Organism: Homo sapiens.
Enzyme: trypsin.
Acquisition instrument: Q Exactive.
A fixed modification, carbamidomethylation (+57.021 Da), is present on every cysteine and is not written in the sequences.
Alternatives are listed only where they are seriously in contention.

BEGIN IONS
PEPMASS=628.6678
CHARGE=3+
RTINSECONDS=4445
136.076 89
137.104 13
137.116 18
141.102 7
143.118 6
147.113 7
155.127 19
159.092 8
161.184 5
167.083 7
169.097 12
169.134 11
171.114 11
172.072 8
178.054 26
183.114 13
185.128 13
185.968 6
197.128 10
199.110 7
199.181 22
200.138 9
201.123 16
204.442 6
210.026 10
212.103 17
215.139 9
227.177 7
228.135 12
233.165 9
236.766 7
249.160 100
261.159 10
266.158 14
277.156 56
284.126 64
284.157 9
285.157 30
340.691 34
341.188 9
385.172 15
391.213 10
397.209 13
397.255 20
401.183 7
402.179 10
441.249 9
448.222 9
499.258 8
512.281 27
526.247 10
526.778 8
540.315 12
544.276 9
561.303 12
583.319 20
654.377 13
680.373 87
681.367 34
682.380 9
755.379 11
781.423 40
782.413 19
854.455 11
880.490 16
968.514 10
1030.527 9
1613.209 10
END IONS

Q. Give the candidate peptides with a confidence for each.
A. LYIGNLNESVTPADLEK[Label:13C(6)15N(2)] (confidence 99%)

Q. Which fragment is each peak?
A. {"136.076": "Y immonium", "137.116": "y1-H2O", "141.102": "PA-CO internal", "143.118": "IG-CO internal", "155.127": "y1", "169.097": "PA internal", "171.114": "IG internal", "172.072": "GN internal", "183.114": "VT-H2O internal", "199.110": "TP internal", "200.138": "NL-CO internal", "201.123": "VT internal", "228.135": "NL internal", "249.160": "a2", "266.158": "y2-H2O", "277.156": "b2", "284.126": "PAD internal", "285.157": "IGN internal", "340.691": "y6++", "385.172": "TPAD internal", "391.213": "y7++", "397.209": "PADL internal", "397.255": "y3", "448.222": "YIGN internal", "512.281": "y4", "544.276": "b5-NH3", "561.303": "b5", "583.319": "y5", "680.373": "y6", "781.423": "y7", "880.490": "y8"}

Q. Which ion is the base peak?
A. mz=249.160; ion=a2; description=the first 2 residues (LY), charge 1+, minus CO

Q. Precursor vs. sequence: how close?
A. Calculated m/z: 628.6662; error: +2.6 ppm.

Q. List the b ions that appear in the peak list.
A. b2 and b5.